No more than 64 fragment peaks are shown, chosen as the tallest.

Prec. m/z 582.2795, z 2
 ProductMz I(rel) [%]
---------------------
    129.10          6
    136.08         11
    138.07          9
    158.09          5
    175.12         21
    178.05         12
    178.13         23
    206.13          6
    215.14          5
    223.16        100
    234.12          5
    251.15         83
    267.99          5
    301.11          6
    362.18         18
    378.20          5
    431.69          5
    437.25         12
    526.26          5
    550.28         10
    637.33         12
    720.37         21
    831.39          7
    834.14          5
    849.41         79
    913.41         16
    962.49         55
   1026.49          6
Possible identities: {"HLEM(ox)AEYVR": "99%"}
Mods: oxidation on M4; Chemical formula: C50H78N14O16S; Error: +0.3 ppm; Explained intensity: 81%; Cleavages seen: 5 of 8; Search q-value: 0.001; Order not shown by the fragments: E3-M4, A5-E6, Y7-V8
Fragment annotation:
136.08 immonium Y
158.09 y1-NH3+
175.12 y1+
223.16 a2+
251.15 b2+
362.18 b3-H2O+
437.25 y3+
550.28 parent-CH4SO++
637.33 y5+
720.37 y6-CH4SO+
849.41 y7-CH4SO+
913.41 y7+
962.49 y8-CH4SO+
1026.49 y8+

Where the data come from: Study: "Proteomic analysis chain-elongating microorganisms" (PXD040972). Proteolysis was carried out with trypsin. MS2 spectra: HCD, acquired on Q Exactive.